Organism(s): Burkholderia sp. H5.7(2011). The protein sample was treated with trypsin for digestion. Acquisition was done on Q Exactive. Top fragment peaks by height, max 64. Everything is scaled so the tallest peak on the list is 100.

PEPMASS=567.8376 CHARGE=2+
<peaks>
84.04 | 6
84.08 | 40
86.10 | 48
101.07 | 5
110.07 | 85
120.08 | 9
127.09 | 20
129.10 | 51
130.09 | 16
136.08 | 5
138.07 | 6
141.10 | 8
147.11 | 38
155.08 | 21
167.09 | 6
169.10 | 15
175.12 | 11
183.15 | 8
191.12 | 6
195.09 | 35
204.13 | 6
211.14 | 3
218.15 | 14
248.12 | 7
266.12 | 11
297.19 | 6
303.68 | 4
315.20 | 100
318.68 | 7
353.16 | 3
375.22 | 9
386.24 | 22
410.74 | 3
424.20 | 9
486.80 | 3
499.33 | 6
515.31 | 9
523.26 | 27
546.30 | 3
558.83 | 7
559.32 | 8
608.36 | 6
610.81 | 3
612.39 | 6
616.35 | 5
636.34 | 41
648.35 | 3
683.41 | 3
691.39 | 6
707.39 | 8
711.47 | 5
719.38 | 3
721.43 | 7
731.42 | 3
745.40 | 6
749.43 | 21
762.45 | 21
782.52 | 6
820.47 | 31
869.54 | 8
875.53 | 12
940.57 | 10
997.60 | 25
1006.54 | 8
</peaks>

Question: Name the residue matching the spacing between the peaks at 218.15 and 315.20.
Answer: The residue matching the gap of 97.05 is proline (P), residue mass 97.05.

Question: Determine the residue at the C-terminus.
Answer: Lysine, i.e. K.

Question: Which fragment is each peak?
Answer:
ion	m/z
imm(K-NH3)	84.08
imm(L/I)	86.10
imm(H)	110.07
y1-H2O	129.10
y1-NH3	130.09
internal AP-CO	141.10
y1	147.11
a2	167.09
internal AP	169.10
b2	195.09
y2	218.15
b3-H2O	248.12
b3	266.12
y3-H2O	297.19
y3	315.20
b7++	318.68
b4	353.16
b8++	375.22
y4	386.24
b9++	410.74
b5	424.20
y5	499.33
b6	523.26
precursor-H2O++	558.83
precursor-NH3++	559.32
b7	636.34
y7	711.47
b8-H2O	731.42
b8	749.43
y8	782.52
b9	820.47
y9	869.54
y10	940.57
y11	997.60

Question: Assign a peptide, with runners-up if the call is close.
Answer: HGASAVLLAPAK
Confidence in the match: 99%

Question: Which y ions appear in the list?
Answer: y1, y2, y3, y4, y5, y7, y8, y9, y10 and y11.

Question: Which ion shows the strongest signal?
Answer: The annotation at m/z 315.20 is y3, which stands for the last 3 residues (PAK), charge 1+.

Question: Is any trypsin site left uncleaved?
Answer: No, none.